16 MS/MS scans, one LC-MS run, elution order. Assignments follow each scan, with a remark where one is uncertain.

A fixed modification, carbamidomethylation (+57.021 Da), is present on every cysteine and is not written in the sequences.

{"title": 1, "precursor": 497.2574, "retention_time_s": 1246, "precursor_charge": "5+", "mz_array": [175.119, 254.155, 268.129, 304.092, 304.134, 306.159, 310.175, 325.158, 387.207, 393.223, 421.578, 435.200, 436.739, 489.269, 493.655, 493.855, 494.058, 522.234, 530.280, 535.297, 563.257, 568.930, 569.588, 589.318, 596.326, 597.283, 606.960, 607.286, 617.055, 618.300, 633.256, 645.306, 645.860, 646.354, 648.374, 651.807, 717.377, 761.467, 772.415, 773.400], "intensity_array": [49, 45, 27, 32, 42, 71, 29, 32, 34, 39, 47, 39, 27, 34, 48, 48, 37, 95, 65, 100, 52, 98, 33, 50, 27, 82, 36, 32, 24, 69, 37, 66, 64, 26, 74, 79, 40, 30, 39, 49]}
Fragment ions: y1 +R (175.119), y3 +AF (393.223), y4 +H (530.280), y5 +D (645.306), y6 +K (773.400), y6 2+ (387.207), y7 2+ +V (436.739), y11 2+ (651.807), y14 3+ +CNK (568.930), b3-NH3 (325.158), b5-NH3 (535.297), b6-NH3 (648.374), b7-NH3 (761.467), precursor-H2O 5+ (493.655), precursor-NH3 5+ (493.855), precursor-NH3 5+ M+1 (494.058)
Possible peptides:
- QGRPILICNKGDEEVKDHAFR, probable

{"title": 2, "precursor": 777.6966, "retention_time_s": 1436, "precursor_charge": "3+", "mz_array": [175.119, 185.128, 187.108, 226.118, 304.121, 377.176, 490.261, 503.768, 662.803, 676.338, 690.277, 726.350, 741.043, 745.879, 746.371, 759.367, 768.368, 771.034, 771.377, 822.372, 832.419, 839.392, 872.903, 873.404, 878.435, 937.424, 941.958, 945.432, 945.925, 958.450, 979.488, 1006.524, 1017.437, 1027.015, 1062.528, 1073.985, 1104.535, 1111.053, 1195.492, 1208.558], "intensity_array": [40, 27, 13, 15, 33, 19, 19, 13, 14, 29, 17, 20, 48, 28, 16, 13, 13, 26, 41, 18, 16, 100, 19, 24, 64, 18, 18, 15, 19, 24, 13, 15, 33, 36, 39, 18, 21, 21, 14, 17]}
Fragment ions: y1 +R (175.119), y7 (839.392), y9 +HK (1104.535), y13 2+ (822.372), y14 2+ +T (872.903), y15 2+ +E (937.424), y16 2+ +C (1017.437), y17 2+ +L (1073.985), b2 +IA (185.128), b15 2+ (873.404)
Possible peptides:
- IALCETYNFDHKPGVCNHR, confident

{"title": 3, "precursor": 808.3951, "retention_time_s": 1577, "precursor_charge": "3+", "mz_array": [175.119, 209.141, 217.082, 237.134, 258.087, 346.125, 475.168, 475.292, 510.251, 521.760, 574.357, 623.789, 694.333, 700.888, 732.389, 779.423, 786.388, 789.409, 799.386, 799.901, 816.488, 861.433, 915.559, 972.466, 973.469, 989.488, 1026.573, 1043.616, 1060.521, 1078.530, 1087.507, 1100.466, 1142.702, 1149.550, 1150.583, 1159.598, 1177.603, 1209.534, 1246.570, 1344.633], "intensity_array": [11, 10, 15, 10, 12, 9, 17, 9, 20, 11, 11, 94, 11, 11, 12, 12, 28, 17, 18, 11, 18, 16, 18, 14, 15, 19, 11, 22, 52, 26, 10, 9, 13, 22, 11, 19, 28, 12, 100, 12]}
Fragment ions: y4 (475.292), y6 +QE (732.389), y7 +E (861.433), y8 +Q (989.488), y10 +PC (1246.570), y10 2+ (623.789), b4 (510.251), b6 +PS (694.333), b10 (1078.530), b11 +V (1177.603), y8-NH3 (972.466), b7-H2O (789.409), b10-H2O (1060.521), b11-H2O (1159.598), internal VH-CO (209.141), internal VH (237.134), y8-NH3 M+1 (973.469)
Possible peptides:
- ICVHPSIPSSVPCQEQETQVK, probable

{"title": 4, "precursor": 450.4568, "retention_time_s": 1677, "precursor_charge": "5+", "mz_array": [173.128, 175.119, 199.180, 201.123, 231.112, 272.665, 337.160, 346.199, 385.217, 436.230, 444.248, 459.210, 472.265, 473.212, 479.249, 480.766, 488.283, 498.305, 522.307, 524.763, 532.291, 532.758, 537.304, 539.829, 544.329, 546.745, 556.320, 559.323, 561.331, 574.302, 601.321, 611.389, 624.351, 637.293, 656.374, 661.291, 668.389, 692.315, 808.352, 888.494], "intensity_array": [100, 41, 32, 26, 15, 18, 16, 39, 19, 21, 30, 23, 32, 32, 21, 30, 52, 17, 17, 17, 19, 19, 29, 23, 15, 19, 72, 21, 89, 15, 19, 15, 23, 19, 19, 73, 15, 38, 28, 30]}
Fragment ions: y1 +R (175.119), y5 (556.320), y12 3+ (472.265), b5 (624.351), y3-NH3 (385.217), a2 (199.180)
Possible peptides:
- LLHYPPLPDKYNIKPGQVR, possible

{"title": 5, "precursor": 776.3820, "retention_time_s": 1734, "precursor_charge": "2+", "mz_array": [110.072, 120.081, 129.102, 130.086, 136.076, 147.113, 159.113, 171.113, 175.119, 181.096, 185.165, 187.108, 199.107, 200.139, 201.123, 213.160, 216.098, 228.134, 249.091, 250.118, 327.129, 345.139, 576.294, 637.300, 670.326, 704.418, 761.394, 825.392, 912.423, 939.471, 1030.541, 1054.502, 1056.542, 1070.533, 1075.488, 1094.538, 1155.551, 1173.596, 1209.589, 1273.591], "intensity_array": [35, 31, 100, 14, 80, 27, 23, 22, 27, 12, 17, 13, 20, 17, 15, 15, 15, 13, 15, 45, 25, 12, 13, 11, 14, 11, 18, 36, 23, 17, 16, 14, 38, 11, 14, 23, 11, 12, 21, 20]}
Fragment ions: y1 +K (147.113), y10 (1094.538), b3 +ESQ (345.139), y1-H2O (129.102), y1-NH3 (130.086), y10-CH4SO (1030.541), b3-H2O (327.129)
Possible peptides:
- ESQISAEIDLM(ox)ATK, possible

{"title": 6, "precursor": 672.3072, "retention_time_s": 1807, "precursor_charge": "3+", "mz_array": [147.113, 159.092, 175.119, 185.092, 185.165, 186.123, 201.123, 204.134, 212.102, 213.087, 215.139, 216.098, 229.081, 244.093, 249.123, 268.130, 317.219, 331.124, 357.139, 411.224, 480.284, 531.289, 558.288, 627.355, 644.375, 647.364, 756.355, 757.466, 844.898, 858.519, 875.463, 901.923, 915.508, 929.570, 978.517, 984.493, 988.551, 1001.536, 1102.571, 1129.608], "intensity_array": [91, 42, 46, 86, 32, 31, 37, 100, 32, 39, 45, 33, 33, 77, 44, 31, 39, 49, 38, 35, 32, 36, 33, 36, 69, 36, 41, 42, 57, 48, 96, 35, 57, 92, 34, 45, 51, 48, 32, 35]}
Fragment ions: y1 +K (147.113), y2 +G (204.134), y3 +I (317.219), y4 +Y (480.284), y5 +F (627.355), y8 +DVH (978.517), y9 2+ +H (558.288), y14 2+ (844.898), y15 2+ +N (901.923), b2 +DP (213.087), y2-H2O (186.123), a2 (185.092), internal NSE (331.124)
Possible peptides:
- DPNSEELDHDVHFYIGK, confident

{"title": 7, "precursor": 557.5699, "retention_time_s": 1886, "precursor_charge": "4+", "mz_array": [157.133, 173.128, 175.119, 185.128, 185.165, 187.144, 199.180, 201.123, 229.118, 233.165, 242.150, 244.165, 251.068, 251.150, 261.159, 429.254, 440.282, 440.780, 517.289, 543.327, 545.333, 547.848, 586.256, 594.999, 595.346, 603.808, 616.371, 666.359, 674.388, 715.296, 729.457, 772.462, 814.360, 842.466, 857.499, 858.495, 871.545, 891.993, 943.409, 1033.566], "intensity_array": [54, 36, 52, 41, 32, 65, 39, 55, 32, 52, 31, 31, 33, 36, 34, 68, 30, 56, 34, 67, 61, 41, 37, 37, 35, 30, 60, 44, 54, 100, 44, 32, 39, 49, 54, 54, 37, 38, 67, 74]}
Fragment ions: y9 (1033.566), y9 2+ (517.289), y15 2+ (842.466), y16 2+ +V (891.993), y16 3+ (594.999), b2 +LA (185.128), a2 (157.133)
Possible peptides:
- LAFLVGQSLHKPPHIELAEK, possible

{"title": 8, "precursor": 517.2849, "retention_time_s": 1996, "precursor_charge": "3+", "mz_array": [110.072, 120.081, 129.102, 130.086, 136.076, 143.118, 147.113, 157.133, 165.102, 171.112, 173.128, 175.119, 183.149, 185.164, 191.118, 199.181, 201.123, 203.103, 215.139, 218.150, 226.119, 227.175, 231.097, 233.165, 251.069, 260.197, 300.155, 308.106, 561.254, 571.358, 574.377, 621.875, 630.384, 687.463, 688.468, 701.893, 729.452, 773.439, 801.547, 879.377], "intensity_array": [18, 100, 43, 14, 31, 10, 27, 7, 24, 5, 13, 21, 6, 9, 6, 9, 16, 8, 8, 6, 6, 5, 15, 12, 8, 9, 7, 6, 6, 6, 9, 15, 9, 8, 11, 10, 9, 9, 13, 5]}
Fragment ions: y1 +K (147.113), y2 +I (260.197), y5 +EQL (630.384), y6 +V (729.452), y10 2+ (571.358), y11 2+ +T (621.875), y12 2+ +C (701.893), b2 +FC (308.106), y1-H2O (129.102), y1-NH3 (130.086), b5-H2O (561.254), immonium F (120.081)
Possible peptides:
- FCTGLNKVEQLIK, confident

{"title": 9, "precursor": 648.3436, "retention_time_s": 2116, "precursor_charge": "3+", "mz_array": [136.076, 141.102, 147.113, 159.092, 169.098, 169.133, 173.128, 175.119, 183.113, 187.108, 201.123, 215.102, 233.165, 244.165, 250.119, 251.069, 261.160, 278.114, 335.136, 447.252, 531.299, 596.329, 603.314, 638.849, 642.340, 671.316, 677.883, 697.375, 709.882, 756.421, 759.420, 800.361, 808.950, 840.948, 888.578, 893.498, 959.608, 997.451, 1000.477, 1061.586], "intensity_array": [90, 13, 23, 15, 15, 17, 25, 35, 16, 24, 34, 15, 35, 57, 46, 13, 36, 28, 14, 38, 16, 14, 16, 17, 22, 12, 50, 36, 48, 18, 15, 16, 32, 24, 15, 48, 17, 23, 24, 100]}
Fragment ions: y1 +R (175.119), y5 (596.329), y6 +T (697.375), y8 +PV (893.498), y8 2+ (447.252), y10 +PA (1061.586), y10 2+ (531.299), b2 +NY (278.114), b3 +G (335.136), a2 (250.119), precursor-H2O 3+ (642.340), internal PA-CO (141.102), internal PA (169.098), internal SL-CO (173.128), internal SL-H2O (183.113), internal SL (201.123), immonium Y (136.076)
Possible peptides:
- NYGASLYLPAPVTGLNHR, probable

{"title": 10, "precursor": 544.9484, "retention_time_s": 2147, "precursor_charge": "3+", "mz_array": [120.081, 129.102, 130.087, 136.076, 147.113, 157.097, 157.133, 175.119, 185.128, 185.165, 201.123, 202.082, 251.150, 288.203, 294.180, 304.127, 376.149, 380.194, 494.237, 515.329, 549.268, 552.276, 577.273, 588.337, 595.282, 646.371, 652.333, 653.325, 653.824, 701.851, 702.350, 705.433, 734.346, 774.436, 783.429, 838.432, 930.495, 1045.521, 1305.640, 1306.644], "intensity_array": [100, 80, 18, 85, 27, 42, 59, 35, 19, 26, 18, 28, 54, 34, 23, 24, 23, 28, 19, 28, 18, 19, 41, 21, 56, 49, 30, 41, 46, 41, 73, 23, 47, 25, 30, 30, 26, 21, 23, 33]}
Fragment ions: y1 +K (147.113), y6 (652.333), y8 +SV (838.432), b2 +AI (185.128), b5 +SNY (549.268), y1-H2O (129.102), y1-NH3 (130.087), y6-CH4SO (588.337), y8-CH4SO (774.436), a2 (157.133), immonium F (120.081), immonium Y (136.076)
Possible peptides:
- AISNYFVSVM(ox)ASSLK, probable
Probable co-eluting peptide: LHENTIGVM(ox)TNSPPYDFHMLNLR (5+, m/z 543.87): y1 (175.119), b2 (251.150), y2 (288.203), b3 (380.194), b4 (494.237), y4 (515.329), b5 (595.282), y5 (646.371), y6 (783.429), y7 (930.495), y8 (1045.521), y10 (1305.640)

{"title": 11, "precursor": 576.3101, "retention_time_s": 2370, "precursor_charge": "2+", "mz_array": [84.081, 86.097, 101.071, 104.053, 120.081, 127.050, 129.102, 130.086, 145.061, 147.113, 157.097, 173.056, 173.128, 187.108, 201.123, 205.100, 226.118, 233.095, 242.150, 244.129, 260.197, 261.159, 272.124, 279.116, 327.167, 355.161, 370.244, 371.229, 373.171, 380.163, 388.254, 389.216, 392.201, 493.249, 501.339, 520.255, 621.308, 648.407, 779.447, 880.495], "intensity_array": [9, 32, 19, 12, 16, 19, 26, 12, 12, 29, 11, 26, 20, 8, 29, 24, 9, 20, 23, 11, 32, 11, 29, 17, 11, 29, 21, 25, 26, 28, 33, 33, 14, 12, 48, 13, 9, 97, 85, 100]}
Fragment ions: y1 +K (147.113), y2 +L (260.197), y3 +Q (388.254), y4 +L (501.339), y5 +F (648.407), y6 +M (779.447), y7 +T (880.495), b2 +GD (173.056), b3 +V (272.124), b4 +T (373.171), y1-H2O (129.102), y1-NH3 (130.086), y3-H2O (370.244), y3-NH3 (371.229), b4-H2O (355.161), a2 (145.061), a3 (244.129), internal VT-CO (173.128), internal VT (201.123), internal TM-CO (205.100), internal TM (233.095), internal LQ (242.150), internal FL (261.159), internal MF (279.116), internal TMF (380.163), internal FLQ (389.216), internal MFL (392.201), internal TMFL (493.249), internal MFLQ (520.255), immonium K-NH3 (84.081), immonium L/I (86.097), immonium Q (101.071), immonium M (104.053), immonium F (120.081)
Possible peptides:
- GDVTMFLQLK, confident

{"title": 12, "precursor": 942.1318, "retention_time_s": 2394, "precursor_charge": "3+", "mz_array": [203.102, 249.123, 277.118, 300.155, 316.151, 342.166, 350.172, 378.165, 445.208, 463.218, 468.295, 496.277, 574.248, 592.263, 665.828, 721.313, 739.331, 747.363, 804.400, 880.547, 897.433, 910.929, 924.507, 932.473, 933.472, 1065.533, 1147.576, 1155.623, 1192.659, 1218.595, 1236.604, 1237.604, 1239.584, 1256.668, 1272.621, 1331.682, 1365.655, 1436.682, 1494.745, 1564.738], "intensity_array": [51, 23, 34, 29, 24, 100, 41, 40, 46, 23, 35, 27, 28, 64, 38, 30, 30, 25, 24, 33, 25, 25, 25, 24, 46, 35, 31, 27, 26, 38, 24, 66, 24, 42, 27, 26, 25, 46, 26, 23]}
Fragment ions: y8 (933.472), y10 +DV (1147.576), y11 +A (1218.595), y12 +L (1331.682), y13 +Y (1494.745), b10 (1065.533), b12 2+ +HQ (665.828), b13 2+ +Y (747.363)
Possible peptides:
- KGHLDDSLQAHQYLADVAEAESWLK, probable

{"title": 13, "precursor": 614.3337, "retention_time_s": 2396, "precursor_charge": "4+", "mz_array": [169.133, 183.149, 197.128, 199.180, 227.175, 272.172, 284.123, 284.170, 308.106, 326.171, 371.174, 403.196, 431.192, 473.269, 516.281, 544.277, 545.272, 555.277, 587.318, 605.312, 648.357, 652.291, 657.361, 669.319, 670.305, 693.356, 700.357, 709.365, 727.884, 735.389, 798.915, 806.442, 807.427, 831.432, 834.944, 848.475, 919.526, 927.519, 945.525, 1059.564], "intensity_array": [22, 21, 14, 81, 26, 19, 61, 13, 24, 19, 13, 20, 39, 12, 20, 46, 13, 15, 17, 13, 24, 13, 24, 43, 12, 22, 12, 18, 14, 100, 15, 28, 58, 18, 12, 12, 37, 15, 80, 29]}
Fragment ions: y2 +HK (284.170), y6 (648.357), y7 +S (735.389), y8 +I (848.475), y9 +P (945.525), y9 2+ (473.269), y10 +N (1059.564), y13 2+ +ETQ (709.365), y15 2+ +PV (807.427), b2 +II (227.175), b6 (657.361), y9-H2O (927.519), y13-H2O 2+ (700.357), y15-NH3 2+ (798.915), a2 (199.180), internal PV-CO (169.133), internal PV (197.128), internal PAD (284.123), internal PVE (326.171), internal PADF (431.192), internal PADFL (544.277), internal PVETQ (555.277), internal PVETQN (669.319)
Possible peptides:
- IIPADFLAPVETQNPISGGLHHK, probable

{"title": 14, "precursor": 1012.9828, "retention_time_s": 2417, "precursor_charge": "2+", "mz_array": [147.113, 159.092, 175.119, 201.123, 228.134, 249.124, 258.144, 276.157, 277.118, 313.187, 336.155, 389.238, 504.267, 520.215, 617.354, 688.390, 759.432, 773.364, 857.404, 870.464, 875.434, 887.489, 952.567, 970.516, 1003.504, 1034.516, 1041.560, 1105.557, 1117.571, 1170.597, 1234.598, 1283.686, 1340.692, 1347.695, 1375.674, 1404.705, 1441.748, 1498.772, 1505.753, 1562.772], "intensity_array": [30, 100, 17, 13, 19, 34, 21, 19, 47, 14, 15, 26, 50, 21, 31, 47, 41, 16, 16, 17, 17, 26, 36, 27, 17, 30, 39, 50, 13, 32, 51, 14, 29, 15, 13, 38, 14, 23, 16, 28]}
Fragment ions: y1 +K (147.113), y2 +E (276.157), y3 +L (389.238), y4 +D (504.267), y5 +L (617.354), y6 +A (688.390), y7 +A (759.432), y8 +Q (887.489), y9 +M(ox) (1034.516), y10 +A (1105.557), y11 +E (1234.598), y12 +L (1347.695), y13 +G (1404.705), y14 +T (1505.753), y15 +G (1562.772), b2 +FE (277.118), b4 +WG (520.215), y2-H2O (258.144), y8-NH3 (870.464), y9-CH4SO (970.516), y10-CH4SO (1041.560), y11-CH4SO (1170.597), y12-CH4SO (1283.686), y14-CH4SO (1441.748), y15-CH4SO (1498.772), b7-H2O (773.364), a2 (249.124), immonium W (159.092)
Possible peptides:
- FEWGTGLEAM(ox)QAALDLEK, confident

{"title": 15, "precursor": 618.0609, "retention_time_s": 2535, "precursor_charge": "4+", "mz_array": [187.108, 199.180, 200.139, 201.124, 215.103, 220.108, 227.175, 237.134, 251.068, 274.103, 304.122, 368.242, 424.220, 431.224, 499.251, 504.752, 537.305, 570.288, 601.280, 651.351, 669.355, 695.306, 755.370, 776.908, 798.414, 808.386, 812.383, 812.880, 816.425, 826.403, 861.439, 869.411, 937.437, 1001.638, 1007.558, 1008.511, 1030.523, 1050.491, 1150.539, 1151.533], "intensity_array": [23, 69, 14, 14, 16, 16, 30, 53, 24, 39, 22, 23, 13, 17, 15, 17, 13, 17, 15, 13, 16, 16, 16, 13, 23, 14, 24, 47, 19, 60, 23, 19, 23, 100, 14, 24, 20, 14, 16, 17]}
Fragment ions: y4 (499.251), y5 +A (570.288), y8 +GAQ (826.403), b8 (669.355), b9 +F (816.425), b11 +VD (1030.523), y9-NH3 (937.437), b5-H2O (424.220), b6-H2O (537.305), b8-H2O (651.351), b9-H2O (798.414), internal TGD (274.103)
Possible peptides:
- VGSPTIGGFVDVTGDLQGAQAHTEL, probable

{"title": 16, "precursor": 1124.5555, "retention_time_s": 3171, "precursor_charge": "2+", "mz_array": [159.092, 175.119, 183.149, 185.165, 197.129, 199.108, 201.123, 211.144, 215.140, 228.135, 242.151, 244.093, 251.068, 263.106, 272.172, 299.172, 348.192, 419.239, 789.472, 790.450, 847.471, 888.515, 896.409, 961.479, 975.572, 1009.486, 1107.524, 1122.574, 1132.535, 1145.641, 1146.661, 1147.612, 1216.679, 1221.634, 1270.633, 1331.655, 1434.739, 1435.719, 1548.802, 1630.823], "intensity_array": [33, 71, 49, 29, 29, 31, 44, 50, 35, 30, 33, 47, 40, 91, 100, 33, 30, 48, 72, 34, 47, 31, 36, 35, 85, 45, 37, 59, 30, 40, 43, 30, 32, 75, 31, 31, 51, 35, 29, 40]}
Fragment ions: y8 (896.409), y9 +L (1009.486), y10 +L (1122.574), y11 +V (1221.634), y13 +NV (1434.739), y3-NH3 (348.192), immonium W (159.092)
Possible peptides:
- VNDDWALNVVLLDDTEAAFK, probable

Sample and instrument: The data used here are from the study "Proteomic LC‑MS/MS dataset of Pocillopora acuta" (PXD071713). Source species: Pocillopora acuta. Conditions of this sample: material: whole larvae (pool of 10); time: stage 4 settler. The proteins were cleaved with trypsin. Instrument used: Q Exactive HF. Fragmentation used: HCD.